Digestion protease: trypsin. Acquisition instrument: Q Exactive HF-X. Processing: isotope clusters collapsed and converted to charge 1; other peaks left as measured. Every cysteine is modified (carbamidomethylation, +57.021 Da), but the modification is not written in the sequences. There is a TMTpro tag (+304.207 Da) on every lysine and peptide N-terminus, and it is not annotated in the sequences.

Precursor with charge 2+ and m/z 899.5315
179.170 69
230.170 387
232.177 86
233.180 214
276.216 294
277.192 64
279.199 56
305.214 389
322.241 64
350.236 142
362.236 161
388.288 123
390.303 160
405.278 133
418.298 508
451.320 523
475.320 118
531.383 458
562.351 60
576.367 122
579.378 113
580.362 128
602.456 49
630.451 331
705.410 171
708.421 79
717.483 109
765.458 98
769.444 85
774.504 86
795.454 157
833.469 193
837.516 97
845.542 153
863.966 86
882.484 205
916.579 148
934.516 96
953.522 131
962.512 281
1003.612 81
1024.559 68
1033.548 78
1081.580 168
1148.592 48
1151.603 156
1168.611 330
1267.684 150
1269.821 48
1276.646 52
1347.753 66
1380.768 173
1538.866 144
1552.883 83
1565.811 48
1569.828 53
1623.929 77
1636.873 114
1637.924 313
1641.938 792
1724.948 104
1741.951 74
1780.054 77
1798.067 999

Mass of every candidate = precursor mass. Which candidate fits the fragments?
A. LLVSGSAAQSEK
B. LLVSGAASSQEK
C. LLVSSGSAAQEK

B, that is, LLVSGAASSQEK. b and y ions matched in the spectrum: 15 for A, 20 for B and 12 for C.

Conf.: confident
Annotation: 451.320 y1 | 580.362 y2 | 708.421 y3 | 795.454 y4 | 882.484 y5 | 953.522 y6 | 1024.559 y7 | 1081.580 y8 | 1168.611 y9 | 1267.684 y10 | 1380.768 y11 | 418.298 b1 | 531.383 b2 | 630.451 b3 | 717.483 b4 | 774.504 b5 | 845.542 b6 | 916.579 b7 | 1003.612 b8 | 1347.753 b11 | 562.351 y2-H2O | 390.303 a1 | 602.456 a3 | 1798.067 precursor | 305.214 tag ion